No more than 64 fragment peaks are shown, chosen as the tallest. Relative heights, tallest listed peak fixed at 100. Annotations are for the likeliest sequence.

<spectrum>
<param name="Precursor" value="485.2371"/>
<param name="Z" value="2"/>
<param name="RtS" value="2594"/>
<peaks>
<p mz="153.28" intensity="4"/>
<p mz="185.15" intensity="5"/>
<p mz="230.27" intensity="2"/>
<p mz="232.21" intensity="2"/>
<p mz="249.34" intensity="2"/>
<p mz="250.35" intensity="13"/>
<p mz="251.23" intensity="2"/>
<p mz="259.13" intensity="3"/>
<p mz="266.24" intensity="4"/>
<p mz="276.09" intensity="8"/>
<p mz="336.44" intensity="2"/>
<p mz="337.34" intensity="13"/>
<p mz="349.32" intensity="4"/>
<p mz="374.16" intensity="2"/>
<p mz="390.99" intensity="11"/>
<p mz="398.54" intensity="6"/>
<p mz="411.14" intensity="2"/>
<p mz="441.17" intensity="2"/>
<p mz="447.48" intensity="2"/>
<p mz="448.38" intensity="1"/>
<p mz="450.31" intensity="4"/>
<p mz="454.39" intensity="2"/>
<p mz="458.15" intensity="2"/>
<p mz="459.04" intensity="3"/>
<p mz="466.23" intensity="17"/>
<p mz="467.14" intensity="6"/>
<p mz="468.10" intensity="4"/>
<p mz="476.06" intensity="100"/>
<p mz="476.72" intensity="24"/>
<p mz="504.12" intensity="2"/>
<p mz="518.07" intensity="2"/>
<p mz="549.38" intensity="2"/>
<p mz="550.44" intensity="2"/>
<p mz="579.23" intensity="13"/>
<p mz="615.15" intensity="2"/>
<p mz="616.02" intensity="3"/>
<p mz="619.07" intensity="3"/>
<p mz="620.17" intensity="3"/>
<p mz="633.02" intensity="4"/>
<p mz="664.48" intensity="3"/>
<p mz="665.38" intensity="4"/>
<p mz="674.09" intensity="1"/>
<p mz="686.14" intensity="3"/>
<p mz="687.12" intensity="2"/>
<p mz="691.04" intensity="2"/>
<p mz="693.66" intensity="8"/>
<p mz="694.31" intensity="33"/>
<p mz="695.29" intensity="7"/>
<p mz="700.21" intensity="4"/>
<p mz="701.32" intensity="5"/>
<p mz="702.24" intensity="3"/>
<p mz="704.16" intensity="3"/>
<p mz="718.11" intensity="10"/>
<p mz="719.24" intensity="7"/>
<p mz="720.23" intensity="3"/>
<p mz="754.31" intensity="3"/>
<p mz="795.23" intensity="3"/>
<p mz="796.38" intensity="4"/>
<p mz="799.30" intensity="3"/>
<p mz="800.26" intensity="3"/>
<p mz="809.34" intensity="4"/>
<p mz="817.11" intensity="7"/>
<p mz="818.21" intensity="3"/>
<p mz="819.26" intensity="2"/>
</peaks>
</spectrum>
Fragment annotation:
- 476.06: parent-H2O++
- 694.31: y6
- 466.23: y4
- 337.34: y3
- 579.23: y5
- 390.99: b3
- 276.09: b2
- 695.29: y6 M+1
- 817.11: b7
- 467.14: y4 M+1
- 809.34: y7
- 633.02: b5
- 266.24: y2
- 799.30: b7-H2O
- 704.16: b6
- 818.21: b7 M+1
- 686.14: b6-H2O
- 504.12: b4
- 687.12: b6-H2O M+1
Putative IDs:
  C(+57.02)DDLEALK(+6.02) [99%]
PTMs: carbamidomethylation on C1 and a heavy SILAC label on K8; Formula: C33[13C]6H66N10O16S; Backbone bonds with an ion: 7 of 7; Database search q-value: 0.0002; Taxon: Mus musculus

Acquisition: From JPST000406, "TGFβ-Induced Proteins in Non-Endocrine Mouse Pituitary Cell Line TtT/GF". Species: Mus musculus. Sample conditions: strain: TtT/GF; material: cultured cells; silac mix: vehicle (light) and SB431542 TGFβ receptor I inhibitor (heavy); fraction: fraction 1. Proteins were cut into peptides with trypsin. Instrument | LTQ Orbitrap. Low-resolution MS/MS; allow 0.5 m/z on fragment masses.